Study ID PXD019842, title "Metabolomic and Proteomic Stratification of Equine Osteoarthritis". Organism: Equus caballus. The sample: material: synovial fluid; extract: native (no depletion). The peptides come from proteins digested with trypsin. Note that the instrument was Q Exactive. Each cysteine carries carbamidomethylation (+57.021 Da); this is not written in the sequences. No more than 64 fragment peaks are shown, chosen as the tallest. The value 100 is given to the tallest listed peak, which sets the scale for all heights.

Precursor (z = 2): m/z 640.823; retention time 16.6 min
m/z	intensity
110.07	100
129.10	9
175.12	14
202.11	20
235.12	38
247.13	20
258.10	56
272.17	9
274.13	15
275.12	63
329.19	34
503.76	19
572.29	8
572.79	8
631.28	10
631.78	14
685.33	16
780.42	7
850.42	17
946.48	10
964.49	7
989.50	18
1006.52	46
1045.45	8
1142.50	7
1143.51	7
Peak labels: 175.12 -> y1+ +R | 272.17 -> y2+ +P | 780.42 -> y7+ | 1006.52 -> y9+ +PE | 503.76 -> y9++ | 572.29 -> y10++ +H | 275.12 -> b2+ +HH | 989.50 -> y9-NH3+ | 247.13 -> a2+ | 235.12 -> internal-HP | 110.07 -> Imm-H | 572.79 -> y10++ isotope
Call: HHPEHTGGRPR - 99%
Chemical formula: C53H81N23O15
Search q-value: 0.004
Source protein: Fibronectin (FN1, Q28377)
Order taken from the database: P3-E4, H5-R9